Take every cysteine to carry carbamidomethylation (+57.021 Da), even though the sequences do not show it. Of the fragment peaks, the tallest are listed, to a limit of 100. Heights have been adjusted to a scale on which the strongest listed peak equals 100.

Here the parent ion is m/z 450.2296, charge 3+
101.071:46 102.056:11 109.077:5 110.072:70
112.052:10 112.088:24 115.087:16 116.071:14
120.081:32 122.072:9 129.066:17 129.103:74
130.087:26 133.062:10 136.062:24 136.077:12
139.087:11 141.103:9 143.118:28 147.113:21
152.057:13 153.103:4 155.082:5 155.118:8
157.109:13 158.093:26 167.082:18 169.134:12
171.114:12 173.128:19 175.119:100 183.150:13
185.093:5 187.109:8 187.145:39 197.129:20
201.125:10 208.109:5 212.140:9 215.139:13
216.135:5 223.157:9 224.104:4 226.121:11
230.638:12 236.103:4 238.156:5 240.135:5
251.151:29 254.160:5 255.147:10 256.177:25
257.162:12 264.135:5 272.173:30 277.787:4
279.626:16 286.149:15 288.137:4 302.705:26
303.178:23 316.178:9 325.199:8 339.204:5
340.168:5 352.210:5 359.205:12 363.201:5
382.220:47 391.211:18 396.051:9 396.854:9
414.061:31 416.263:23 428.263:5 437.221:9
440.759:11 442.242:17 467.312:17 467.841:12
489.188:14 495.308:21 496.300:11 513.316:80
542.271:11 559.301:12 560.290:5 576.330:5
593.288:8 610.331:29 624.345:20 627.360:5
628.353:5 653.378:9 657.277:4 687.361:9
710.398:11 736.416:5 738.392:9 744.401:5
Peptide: RVS(ph)GLDQPLQR
Conf.: near certain
Mods: phosphorylation on S3
Calculated monoisotopic mass: 1347.6660 Da
Explained intensity: 35%
Observed mass: 1347.667 Da
What each peak is:
175.119,y1
303.178,y2
416.263,y3
513.316,y4
257.162,y4²⁺
256.177,b2
593.288,b5
157.109,y1-H2O
158.093,y1-NH3
286.149,y2-NH3
624.345,y5-NH3
120.081,b2-NH3²⁺
325.199,b3-H3PO4
382.220,b4-H3PO4
495.308,b5-H3PO4
288.137,b5-H2O²⁺
610.331,b6-H3PO4
738.392,b7-H3PO4
339.204,internal QPL
101.071,immonium Q
112.088,immonium R-NH3

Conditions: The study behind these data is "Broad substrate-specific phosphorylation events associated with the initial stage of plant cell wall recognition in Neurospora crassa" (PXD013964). The sample was sourced from Neurospora crassa. Sample details: strain: FGSC 2489; genotype: wild type; medium: Vogel's salts, pre-grown on 2% sucrose; treatment: D-galacturonic acid + L-rhamnose; dose: 1 mM each; time: 2 minute; extract: IMAC phosphopeptide enrichment. The experiment used Q Exactive as its mass spectrometer.